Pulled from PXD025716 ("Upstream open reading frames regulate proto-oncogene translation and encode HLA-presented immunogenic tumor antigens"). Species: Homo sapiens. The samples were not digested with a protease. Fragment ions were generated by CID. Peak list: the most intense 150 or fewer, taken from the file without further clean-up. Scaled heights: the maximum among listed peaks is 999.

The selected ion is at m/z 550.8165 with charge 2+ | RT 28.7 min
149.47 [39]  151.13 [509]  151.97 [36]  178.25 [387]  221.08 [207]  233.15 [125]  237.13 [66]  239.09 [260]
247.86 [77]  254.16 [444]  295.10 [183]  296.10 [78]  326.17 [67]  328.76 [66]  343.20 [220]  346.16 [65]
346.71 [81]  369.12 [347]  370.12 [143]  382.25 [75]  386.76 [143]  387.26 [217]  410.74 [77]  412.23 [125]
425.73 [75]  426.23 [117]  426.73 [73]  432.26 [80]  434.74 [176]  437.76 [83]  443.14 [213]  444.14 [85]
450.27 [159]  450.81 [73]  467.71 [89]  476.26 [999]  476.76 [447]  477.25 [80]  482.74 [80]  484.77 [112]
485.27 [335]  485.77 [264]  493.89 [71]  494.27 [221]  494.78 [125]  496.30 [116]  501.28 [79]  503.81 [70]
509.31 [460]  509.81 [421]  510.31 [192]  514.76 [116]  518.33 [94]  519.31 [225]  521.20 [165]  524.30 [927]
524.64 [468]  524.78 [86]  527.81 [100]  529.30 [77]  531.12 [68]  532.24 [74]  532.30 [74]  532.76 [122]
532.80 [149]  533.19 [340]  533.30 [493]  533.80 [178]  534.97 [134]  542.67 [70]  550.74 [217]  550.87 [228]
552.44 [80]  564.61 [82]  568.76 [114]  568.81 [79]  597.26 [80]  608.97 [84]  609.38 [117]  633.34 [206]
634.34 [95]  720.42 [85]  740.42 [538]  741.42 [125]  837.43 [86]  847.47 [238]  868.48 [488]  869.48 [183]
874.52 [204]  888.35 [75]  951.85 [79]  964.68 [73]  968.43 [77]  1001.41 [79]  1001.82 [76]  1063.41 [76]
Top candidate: RPKNLMQTL - fairly high, 90%
Elemental formula: C47H85N15O13S
Error: +1.1 ppm
Explained intensity: 30%
Cleavages seen: 7 of 8
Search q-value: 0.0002
Annotation:
b(8)-H2O++: 476.26
b(6): 740.42
b(7): 868.48
b(8)-H2O++ isotope: 476.76
b(2): 254.16
b(8)++: 485.27
b(8)++ isotope: 485.77
y(7): 847.47
y(3)-H2O: 343.20
b(7) isotope: 869.48
b(7)++: 434.74
y(2): 233.15
b(6) isotope: 741.42
b(5): 609.38
b(7)-NH3++: 426.23
b(4): 496.30
b(3): 382.25
b(7)-NH3++ isotope: 426.73
b(2)-NH3: 237.13